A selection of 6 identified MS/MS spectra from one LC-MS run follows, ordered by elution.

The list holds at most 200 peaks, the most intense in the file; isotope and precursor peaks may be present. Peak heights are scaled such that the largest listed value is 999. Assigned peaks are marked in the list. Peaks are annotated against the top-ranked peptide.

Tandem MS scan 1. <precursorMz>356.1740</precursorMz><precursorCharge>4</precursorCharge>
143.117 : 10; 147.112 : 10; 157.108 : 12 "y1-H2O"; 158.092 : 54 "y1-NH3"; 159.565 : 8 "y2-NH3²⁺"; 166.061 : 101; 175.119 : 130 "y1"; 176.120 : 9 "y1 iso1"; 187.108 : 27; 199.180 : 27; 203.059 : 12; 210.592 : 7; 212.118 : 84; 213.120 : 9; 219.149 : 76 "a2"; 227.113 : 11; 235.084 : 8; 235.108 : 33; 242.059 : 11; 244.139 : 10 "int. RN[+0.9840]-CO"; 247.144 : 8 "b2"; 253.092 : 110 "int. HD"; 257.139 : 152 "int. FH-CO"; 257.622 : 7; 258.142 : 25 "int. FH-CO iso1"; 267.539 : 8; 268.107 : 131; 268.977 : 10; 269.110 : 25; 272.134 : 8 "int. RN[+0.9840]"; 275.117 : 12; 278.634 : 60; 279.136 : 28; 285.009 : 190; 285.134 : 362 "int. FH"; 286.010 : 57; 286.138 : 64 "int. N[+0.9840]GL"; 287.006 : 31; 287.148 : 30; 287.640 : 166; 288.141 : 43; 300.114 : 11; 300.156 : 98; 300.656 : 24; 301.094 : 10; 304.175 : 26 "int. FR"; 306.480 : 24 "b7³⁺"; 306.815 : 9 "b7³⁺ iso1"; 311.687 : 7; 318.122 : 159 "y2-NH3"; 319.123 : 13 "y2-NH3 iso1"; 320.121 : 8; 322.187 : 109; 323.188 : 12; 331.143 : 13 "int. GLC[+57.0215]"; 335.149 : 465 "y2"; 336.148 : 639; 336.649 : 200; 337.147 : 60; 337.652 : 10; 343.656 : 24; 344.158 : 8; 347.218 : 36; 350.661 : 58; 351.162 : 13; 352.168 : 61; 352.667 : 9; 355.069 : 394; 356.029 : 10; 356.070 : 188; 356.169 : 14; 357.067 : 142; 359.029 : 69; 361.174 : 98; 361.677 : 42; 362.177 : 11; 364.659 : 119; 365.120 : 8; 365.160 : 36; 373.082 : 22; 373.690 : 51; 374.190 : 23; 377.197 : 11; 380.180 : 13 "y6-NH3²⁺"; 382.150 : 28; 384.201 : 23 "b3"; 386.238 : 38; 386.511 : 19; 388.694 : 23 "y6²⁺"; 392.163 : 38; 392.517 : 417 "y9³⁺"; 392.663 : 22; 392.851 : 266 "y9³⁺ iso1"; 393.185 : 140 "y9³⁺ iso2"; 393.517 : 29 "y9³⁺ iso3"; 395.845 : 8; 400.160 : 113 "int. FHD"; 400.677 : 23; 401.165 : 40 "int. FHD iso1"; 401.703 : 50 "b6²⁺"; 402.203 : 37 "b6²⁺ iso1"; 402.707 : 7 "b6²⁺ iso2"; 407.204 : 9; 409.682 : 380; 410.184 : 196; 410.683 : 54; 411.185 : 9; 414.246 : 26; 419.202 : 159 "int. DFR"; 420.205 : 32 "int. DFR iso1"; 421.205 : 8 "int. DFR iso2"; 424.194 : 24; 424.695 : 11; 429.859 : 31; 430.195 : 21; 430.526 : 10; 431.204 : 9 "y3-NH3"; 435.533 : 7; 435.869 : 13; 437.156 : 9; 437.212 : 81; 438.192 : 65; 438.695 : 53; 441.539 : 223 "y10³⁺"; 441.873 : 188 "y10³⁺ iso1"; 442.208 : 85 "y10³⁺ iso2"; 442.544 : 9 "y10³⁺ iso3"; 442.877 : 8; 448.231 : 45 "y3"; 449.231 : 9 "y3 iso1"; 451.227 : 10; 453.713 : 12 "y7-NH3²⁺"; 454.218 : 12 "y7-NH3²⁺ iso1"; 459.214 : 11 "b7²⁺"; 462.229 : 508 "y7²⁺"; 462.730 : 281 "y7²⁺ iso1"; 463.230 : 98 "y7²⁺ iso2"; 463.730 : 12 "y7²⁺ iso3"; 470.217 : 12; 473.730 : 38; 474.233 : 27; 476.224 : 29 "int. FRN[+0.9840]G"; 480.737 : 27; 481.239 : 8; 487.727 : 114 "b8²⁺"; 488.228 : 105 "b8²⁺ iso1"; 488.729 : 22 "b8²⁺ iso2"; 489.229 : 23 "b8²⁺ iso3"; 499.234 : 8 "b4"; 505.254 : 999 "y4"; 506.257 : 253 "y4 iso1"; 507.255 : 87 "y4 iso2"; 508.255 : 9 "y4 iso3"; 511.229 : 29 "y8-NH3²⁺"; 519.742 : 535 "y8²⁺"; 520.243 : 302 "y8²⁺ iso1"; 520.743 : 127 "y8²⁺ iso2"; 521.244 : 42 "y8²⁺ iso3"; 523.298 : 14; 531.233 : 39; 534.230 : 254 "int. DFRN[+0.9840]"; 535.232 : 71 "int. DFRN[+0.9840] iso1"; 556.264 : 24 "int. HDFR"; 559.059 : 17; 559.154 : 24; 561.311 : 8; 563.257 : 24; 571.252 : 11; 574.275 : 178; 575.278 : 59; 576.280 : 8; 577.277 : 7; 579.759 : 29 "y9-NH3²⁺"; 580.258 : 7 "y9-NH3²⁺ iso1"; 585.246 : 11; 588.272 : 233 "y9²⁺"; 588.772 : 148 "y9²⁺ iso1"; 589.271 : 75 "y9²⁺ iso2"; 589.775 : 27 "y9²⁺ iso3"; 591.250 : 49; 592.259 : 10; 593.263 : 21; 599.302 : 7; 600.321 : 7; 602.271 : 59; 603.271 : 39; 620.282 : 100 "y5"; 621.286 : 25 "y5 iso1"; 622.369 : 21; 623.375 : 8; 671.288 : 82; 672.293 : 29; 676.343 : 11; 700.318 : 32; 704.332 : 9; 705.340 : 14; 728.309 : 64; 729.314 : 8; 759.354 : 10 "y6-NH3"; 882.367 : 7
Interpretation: VFHDFRN[+0.9840]GLC[+57.0215]R [0.99]

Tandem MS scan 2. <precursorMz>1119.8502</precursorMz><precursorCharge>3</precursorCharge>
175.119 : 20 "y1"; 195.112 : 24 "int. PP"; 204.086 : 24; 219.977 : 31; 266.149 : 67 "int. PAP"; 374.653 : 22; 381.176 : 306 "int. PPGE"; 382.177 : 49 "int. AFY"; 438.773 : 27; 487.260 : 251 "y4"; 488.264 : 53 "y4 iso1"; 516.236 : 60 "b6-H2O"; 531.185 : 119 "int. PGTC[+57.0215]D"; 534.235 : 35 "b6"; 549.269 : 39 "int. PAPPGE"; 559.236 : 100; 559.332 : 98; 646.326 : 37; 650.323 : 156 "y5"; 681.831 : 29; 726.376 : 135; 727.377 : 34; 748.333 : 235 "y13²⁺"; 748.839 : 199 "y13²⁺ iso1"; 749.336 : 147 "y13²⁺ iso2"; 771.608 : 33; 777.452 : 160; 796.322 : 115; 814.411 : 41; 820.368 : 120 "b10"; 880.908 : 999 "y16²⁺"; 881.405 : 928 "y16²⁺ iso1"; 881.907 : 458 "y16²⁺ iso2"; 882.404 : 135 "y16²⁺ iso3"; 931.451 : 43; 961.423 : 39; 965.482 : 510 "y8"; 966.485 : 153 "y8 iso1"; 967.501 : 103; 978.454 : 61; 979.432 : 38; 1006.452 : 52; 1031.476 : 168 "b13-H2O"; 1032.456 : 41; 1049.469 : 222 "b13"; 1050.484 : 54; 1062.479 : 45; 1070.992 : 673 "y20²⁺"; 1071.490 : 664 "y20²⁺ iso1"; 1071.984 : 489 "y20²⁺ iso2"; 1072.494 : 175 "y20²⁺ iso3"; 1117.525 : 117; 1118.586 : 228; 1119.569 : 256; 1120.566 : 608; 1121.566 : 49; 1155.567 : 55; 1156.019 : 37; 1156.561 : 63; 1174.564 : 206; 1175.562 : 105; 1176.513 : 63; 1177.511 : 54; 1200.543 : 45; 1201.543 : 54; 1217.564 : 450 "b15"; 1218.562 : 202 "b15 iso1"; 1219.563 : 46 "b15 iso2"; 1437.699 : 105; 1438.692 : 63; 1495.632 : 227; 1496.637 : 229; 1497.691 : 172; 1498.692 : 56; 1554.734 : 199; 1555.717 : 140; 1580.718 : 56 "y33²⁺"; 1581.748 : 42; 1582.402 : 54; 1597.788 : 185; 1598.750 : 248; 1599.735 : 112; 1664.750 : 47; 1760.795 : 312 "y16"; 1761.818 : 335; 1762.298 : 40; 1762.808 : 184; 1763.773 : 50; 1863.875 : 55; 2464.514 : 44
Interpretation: [+43.0058]-GPGAHASGAAGTAPAPPGEPPAPGTC[+57.0215]DPAFYPSQR [0.90]

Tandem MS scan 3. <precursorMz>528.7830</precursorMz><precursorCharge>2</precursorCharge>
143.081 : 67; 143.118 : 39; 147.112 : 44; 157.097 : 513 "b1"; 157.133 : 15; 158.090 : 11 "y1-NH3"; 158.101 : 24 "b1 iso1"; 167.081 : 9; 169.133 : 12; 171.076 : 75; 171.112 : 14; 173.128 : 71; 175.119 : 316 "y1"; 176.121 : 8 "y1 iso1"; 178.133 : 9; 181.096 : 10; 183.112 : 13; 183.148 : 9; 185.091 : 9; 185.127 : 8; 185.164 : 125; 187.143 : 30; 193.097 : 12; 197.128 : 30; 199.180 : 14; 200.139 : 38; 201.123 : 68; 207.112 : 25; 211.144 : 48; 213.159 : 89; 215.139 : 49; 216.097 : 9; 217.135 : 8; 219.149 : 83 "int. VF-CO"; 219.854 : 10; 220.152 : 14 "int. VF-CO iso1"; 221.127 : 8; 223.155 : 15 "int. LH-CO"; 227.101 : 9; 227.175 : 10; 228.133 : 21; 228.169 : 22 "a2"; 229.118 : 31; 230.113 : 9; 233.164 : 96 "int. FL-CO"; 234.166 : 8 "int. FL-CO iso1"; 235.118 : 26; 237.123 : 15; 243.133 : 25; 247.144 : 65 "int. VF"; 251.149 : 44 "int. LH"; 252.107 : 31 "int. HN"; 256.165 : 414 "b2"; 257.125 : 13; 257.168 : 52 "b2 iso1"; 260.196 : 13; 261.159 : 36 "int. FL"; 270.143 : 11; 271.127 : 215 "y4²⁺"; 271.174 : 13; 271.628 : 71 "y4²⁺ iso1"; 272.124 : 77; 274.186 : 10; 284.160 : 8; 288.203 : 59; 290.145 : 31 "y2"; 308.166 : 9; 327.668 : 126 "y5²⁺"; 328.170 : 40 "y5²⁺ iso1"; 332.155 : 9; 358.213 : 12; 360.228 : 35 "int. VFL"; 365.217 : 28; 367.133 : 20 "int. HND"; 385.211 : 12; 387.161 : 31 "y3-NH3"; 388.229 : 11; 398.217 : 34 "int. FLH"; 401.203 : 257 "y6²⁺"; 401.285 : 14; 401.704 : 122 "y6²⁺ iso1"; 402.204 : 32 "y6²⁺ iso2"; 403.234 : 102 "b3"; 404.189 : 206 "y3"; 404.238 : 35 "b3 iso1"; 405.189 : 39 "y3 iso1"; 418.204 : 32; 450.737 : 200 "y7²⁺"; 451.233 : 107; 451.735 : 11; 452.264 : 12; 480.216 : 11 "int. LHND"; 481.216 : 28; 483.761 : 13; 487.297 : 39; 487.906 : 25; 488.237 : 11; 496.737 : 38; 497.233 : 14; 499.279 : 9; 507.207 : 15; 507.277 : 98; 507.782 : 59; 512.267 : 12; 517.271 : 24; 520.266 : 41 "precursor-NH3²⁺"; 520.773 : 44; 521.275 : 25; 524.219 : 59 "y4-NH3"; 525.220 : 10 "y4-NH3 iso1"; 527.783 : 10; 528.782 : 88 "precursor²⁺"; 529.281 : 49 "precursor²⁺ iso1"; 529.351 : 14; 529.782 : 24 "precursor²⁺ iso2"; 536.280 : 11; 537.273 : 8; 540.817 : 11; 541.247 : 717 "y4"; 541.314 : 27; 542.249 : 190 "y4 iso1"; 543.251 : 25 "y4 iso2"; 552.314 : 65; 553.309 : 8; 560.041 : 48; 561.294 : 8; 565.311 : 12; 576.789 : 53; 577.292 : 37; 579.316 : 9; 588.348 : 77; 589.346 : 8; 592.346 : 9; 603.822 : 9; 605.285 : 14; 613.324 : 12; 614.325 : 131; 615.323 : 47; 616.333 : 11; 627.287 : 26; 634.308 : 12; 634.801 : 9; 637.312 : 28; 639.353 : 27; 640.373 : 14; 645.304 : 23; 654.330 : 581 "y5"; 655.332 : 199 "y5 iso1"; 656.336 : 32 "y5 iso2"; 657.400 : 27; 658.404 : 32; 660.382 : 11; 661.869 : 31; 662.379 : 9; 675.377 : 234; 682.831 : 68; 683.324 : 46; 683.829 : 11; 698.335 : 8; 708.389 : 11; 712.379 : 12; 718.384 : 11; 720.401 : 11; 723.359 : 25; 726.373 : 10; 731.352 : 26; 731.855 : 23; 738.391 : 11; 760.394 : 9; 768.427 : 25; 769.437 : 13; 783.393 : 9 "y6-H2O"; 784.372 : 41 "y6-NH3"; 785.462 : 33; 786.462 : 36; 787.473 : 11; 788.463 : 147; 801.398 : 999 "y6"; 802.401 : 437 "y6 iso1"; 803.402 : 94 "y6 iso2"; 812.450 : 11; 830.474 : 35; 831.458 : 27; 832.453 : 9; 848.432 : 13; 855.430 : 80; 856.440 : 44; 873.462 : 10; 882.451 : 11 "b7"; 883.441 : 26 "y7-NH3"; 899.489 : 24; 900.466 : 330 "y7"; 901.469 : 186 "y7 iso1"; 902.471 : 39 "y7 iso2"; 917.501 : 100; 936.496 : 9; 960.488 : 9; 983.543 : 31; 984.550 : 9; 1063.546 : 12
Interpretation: [+43.0058]-IVFLHNDR [0.99]

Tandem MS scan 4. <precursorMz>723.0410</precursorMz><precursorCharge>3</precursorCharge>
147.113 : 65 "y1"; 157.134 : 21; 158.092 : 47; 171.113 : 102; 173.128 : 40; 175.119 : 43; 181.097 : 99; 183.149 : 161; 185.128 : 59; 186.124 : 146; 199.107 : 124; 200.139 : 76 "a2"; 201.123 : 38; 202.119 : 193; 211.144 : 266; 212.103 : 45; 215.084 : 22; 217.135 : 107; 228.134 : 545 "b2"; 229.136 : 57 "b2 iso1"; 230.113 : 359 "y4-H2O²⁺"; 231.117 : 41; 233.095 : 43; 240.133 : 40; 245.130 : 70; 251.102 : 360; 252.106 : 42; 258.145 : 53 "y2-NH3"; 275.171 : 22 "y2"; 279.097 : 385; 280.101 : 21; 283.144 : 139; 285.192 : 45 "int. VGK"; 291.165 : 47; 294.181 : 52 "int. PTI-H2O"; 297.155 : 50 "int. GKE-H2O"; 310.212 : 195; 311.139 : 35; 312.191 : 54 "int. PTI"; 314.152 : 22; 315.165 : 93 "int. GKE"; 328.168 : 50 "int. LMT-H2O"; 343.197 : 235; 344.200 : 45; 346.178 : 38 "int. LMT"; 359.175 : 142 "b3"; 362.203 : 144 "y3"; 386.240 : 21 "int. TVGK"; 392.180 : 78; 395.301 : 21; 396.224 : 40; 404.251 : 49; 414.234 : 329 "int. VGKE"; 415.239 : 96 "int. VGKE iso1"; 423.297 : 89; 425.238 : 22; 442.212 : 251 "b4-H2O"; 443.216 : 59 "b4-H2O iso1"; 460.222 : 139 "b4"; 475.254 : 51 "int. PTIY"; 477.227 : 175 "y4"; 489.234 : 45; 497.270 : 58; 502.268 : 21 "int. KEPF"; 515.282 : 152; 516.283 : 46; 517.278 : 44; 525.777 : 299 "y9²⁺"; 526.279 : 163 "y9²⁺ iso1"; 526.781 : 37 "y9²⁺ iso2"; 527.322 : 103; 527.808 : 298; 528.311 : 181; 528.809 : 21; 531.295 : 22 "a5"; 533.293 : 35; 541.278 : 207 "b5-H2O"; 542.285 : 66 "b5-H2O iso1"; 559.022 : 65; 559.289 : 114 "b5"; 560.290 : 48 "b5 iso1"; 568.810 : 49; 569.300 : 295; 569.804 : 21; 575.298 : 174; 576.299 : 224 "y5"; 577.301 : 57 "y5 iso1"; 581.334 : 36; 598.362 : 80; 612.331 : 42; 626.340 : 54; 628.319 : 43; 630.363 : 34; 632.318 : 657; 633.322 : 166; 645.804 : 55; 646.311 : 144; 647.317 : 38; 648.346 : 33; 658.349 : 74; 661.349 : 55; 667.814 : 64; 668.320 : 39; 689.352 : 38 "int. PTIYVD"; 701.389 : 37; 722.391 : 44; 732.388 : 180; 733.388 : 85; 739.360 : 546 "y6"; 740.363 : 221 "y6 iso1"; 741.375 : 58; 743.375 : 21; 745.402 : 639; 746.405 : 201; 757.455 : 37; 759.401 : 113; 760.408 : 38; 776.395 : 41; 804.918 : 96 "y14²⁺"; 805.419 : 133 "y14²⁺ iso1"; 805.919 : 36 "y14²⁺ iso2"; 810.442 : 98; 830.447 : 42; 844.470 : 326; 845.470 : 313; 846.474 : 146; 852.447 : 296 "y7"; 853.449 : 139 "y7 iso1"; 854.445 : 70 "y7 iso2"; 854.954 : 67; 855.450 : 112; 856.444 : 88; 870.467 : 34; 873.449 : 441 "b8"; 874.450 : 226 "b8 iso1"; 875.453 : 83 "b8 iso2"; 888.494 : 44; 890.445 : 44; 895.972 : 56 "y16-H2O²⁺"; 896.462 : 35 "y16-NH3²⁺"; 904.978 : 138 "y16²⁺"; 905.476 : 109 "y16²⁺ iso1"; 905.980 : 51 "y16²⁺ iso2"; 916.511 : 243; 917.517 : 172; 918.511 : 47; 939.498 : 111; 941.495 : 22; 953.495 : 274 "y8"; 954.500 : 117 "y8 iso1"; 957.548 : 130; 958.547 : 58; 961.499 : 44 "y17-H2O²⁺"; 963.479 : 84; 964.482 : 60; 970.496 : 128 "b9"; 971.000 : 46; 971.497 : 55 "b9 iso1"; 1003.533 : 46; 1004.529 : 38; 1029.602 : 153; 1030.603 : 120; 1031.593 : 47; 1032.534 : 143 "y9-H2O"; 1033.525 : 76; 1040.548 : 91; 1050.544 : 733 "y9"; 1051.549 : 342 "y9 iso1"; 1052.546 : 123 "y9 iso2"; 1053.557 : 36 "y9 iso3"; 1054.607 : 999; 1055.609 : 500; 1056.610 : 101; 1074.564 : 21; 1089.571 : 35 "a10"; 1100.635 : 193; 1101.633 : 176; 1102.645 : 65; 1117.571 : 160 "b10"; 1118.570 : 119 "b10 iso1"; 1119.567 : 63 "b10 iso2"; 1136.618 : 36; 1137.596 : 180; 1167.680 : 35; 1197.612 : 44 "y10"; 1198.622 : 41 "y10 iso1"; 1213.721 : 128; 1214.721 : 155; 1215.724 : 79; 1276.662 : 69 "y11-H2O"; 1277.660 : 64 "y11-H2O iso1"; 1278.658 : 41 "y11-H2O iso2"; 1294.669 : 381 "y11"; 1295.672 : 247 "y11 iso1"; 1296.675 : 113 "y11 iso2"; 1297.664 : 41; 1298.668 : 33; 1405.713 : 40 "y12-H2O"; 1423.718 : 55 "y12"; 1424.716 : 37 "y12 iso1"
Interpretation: [+43.0058]-ALMTVGKEPFPTIYVDSQK [0.99]
Probably mixed in: DYLPLVLGPTAMR, charge 2, m/z 723.39; its peaks: y1 175.119, b2 279.097, b3 392.180, b4 489.234, y5 575.298, y6 632.318, b6 701.389, y7 745.402, y8 844.470, y9 957.548, y10 1054.607

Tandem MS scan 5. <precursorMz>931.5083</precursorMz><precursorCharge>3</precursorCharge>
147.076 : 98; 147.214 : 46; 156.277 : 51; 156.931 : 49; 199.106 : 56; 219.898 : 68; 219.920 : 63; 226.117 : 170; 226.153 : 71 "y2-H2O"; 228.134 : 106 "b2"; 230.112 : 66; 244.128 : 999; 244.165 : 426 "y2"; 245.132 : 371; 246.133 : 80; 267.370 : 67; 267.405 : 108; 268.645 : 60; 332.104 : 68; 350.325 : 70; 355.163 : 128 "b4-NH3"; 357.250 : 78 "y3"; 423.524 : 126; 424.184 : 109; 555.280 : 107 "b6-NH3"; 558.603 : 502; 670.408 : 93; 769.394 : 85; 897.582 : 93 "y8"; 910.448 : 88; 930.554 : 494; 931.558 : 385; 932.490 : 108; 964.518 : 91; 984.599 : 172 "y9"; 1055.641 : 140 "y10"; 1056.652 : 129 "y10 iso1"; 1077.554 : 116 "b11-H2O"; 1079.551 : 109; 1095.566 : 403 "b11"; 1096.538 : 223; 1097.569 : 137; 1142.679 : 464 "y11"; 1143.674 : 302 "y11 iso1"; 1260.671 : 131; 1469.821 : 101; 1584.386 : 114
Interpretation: LNSGISPDPTLPQESISASLNSLLLPK selected as M+1 [0.90]

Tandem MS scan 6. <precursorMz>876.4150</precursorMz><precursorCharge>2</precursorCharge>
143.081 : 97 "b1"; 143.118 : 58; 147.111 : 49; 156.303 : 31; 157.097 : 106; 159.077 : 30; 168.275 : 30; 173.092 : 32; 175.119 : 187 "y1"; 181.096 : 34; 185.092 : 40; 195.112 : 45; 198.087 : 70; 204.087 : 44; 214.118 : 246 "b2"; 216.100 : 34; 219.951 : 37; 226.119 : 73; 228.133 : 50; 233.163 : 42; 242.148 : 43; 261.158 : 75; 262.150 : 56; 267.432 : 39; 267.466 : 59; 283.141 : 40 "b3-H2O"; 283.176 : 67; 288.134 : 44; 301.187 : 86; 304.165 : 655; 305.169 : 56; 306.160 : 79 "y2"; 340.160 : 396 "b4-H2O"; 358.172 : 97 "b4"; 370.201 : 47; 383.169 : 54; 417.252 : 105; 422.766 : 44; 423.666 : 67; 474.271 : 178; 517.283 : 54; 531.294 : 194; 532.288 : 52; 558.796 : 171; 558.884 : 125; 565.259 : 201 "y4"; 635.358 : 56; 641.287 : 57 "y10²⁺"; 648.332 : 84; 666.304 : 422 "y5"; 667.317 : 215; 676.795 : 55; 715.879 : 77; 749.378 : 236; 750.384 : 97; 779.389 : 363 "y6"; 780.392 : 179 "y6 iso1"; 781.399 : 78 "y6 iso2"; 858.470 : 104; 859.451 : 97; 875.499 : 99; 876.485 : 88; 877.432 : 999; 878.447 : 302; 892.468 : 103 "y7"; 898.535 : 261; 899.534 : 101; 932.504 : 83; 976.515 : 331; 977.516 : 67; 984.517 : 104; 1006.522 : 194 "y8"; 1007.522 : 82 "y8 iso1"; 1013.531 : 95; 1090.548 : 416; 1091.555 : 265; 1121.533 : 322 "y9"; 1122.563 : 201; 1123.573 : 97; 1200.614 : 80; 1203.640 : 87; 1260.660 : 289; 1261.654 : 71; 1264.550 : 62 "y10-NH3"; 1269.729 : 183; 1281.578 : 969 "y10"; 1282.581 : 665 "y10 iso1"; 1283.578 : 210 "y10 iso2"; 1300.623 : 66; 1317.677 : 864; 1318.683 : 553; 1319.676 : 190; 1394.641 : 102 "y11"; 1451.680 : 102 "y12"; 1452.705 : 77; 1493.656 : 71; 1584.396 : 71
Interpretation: [+43.0058]-VASGIC[+57.0215]DNLLTC[+57.0215]VMR [0.99]

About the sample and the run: The material is from Homo sapiens. Recorded for this sample: strain: NB4; material: cells; medium: RPMI-1640; method: label-free nanoLC-MS/MS, Q Exactive, Top10 HCD. Digestion protease: trypsin. Dissociation method: HCD.